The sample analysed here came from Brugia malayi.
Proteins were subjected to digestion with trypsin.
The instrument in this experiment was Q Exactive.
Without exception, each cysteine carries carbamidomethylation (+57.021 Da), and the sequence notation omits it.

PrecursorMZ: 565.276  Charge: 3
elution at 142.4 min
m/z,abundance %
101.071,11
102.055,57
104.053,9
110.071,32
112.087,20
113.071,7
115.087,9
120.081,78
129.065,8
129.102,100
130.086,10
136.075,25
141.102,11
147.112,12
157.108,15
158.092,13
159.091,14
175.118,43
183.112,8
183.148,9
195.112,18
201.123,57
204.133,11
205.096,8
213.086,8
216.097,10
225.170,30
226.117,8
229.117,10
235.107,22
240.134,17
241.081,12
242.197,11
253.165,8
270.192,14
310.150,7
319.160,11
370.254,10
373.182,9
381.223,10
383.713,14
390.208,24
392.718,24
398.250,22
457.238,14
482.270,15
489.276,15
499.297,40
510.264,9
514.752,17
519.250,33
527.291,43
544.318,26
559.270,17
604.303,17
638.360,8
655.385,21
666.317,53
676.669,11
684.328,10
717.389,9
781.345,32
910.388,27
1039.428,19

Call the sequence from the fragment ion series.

Given a precursor m/z of 565.276 and a charge of 3+, the neutral mass equals 1692.806 Da.

From a start of water plus a proton (19.018), the y ions read from the C-terminal end:
y1 175.118: +156.100 = R
y3 390.208: +215.090 = a mass that would fit N + T, or Q + S
y4 519.250: +129.042 = E
y5 666.317: +147.067 = F
y6 781.345: +115.028 = D
y7 910.388: +129.043 = E
y8 1039.428: +129.040 = E
Remainder from the last y ion to MH+: 654.39 = an unassigned stretch

b series, reading in from the N-terminus, initial value a proton (1.007):
b2 270.192: +269.185 = a mass that would fit L/I + R
b3 398.250: +128.058 = Q
b4 527.291: +129.041 = E
b5 655.385: +128.094 = K

Combined: (269.185 Da)QEKEEDFE(215.090 Da)R. These steps give only the mass of each gap.

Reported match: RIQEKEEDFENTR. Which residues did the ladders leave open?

RI weighs 269.185, for the gap of 269.185.
NT weighs 215.091, for the gap of 215.090.
The peptide's calculated mass is 1692.807 Da.

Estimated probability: 99%
Identified fragments: 175.118 [y1+]; 390.208 [y3+]; 519.250 [y4+]; 666.317 [y5+]; 781.345 [y6+]; 910.388 [y7+]; 1039.428 [y8+]; 270.192 [b2+]; 398.250 [b3+]; 527.291 [b4+]; 655.385 [b5+]; 392.718 [b6++]; 457.238 [b7++]; 514.752 [b8++]; 157.108 [y1-H2O+]; 158.092 [y1-NH3+]; 373.182 [y3-NH3+]; 253.165 [b2-NH3+]; 381.223 [b3-NH3+]; 510.264 [b4-NH3+]; 638.360 [b5-NH3+]; 383.713 [b6-H2O++]; 242.197 [a2+]; 370.254 [a3+]; 499.297 [a4+]; 559.270 [parent-H2O+++]; 216.097 [NT internal]; 101.071 [Imm-Q]; 102.055 [Imm-E]; 112.087 [Imm-R-NH3]; 120.081 [Imm-F]